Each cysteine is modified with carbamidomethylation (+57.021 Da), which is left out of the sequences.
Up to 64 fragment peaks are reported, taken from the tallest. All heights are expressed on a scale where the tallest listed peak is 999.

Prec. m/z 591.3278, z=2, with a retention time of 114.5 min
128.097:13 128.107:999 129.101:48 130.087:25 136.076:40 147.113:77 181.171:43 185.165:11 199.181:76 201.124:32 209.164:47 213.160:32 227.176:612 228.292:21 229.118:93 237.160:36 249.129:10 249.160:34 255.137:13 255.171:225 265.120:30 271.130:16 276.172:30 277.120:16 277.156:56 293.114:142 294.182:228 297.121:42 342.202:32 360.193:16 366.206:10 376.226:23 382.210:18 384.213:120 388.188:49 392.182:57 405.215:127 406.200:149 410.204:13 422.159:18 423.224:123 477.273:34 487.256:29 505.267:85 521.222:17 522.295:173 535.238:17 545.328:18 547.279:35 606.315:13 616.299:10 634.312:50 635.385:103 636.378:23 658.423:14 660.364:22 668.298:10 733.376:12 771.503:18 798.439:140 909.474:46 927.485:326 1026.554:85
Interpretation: (+42.01)-IVEYIVEFK (fairly confident, 85%)
Molecular formula: C58H88N10O16 | Precursor mass error: +2.6 ppm | Share of listed intensity explained: 85% | Bond coverage: 8 of 8 | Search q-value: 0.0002
Peaks accounted for:
128.097 13 n/a
128.107 999 a1
129.101 48 n/a
130.087 25 y1-NH3
136.076 40 imm. Y
147.113 77 y1
181.171 43 n/a
185.165 11 internal-IV-CO
199.181 76 n/a
201.124 32 internal-VE-CO
209.164 47 n/a
213.160 32 internal-IV
227.176 612 a2
228.292 21 n/a
229.118 93 internal-VE
237.160 36 b2-H2O
249.129 10 n/a
249.160 34 n/a
255.137 13 n/a
255.171 225 b2
265.120 30 internal-EY-CO
271.130 16 n/a
276.172 30 y2-H2O
277.120 16 internal-EF
277.156 56 y2-NH3
293.114 142 internal-EY
294.182 228 y2
297.121 42 n/a
342.202 32 internal-IVE
360.193 16 n/a
366.206 10 b3-H2O
376.226 23 internal-YIV
382.210 18 n/a
384.213 120 b3
388.188 49 n/a
392.182 57 internal-VEY
405.215 127 y3-H2O
406.200 149 y3-NH3
410.204 13 n/a
422.159 18 n/a
423.224 123 y3
477.273 34 n/a
487.256 29 n/a
505.267 85 y4-NH3
521.222 17 n/a
522.295 173 y4
535.238 17 n/a
545.328 18 n/a
547.279 35 b4
606.315 13 n/a
616.299 10 n/a
634.312 50 n/a
635.385 103 y5
636.378 23 n/a
658.423 14 n/a
660.364 22 b5
668.298 10 n/a
733.376 12 n/a
771.503 18 n/a
798.439 140 y6
909.474 46 y7-H2O
927.485 326 y7
1026.554 85 y8

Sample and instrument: Species sampled: Bombyx mori. Conditions of this sample: material: whole animal; time: pupa, day 3 post-pupation; stage: pupa. Digested with trypsin. Instrument and fragmentation method: Orbitrap Exploris 480, HCD.